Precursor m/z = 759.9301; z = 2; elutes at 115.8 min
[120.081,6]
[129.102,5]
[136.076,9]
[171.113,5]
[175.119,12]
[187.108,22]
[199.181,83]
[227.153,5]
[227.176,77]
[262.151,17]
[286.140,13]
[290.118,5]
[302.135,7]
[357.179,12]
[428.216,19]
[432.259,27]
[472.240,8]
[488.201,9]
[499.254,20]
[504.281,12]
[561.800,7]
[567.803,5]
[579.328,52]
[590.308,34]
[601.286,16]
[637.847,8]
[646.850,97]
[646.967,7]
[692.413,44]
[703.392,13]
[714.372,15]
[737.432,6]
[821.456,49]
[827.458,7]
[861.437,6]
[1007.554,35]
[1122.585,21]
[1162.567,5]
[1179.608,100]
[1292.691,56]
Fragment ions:
y(1) +R 175.119
y(2) +S 262.151
y(4) +GI 432.259
y(5) +F 579.328
y(6) +I 692.413
y(7) +E 821.456
y(8) +K(cm) 1007.554
y(8)++ 504.281
y(9) +D 1122.585
y(9)++ 561.800
y(10) +G 1179.608
y(10)++ 590.308
y(11) +I 1292.691
y(11)++ 646.850
y(12)++ +I 703.392
b(2) +LI 227.176
b(7) 827.458
y(11)-H2O++ 637.847
a(2) 199.181
IG internal 171.113
IGD internal 286.140
DK(cm) internal 302.135
IGDK(cm) internal 472.240
GDK(cm)E internal 488.201
immonium F 120.081
Ranking: {"LIIGDK(cm)EIFGISR": "75%", "something else": "25%"}
Measured neutral mass: 1517.846 Da

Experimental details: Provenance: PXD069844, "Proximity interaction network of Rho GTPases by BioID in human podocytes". The sample was obtained from Homo sapiens. Sample conditions: material: immortalized podocytes, streptavidin pulldown; treatment: BioID bait Cdc42; genotype: wild type. Digest: trypsin. The instrument in this experiment was Orbitrap Fusion.